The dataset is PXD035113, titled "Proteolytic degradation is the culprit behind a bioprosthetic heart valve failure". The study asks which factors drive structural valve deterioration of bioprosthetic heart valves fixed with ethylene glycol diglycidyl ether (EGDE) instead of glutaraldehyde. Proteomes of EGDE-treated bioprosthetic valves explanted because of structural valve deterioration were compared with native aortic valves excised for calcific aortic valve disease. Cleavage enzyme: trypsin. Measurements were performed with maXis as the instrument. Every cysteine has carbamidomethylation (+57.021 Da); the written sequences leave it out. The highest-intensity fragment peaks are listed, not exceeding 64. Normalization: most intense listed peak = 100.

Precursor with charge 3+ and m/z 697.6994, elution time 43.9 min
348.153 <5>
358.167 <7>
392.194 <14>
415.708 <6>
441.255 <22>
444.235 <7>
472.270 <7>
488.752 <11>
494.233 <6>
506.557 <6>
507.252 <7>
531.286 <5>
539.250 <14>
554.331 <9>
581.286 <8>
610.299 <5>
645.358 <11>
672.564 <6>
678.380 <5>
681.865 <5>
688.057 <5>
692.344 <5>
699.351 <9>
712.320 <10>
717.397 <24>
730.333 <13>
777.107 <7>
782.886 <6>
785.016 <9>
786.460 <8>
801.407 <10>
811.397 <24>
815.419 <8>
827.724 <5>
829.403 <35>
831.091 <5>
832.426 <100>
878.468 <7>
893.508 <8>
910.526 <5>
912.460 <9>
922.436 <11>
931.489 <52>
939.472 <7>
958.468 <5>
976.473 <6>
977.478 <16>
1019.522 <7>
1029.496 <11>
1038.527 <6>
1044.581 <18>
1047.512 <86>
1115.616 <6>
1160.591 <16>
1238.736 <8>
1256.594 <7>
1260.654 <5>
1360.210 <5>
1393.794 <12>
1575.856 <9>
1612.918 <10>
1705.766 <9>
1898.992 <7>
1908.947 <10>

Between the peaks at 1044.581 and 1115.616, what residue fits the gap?
The difference is 71.035, which corresponds to alanine (A), residue mass 71.037.

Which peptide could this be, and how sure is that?
ELDRDTVFALVN(deam)YIFFK
P(correct): 99%

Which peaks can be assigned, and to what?
832.43 → y(6)
1047.51 → b(9)
931.49 → y(7)
829.40 → b(7)
717.40 → y(5)
811.40 → b(7)-H2O
441.26 → y(3)
1044.58 → y(8)
1160.59 → b(10)
539.25 → int. N(deam)YIF
730.33 → b(6)
1029.50 → b(9)-H2O
712.32 → b(6)-H2O
801.41 → a(7)
554.33 → y(4)
358.17 → b(3)
1019.52 → a(9)
1115.62 → y(9)
976.47 → b(8)
958.47 → b(8)-H2O

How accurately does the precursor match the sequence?
That is an error of +1.9 ppm, since the calculated m/z is 697.6981.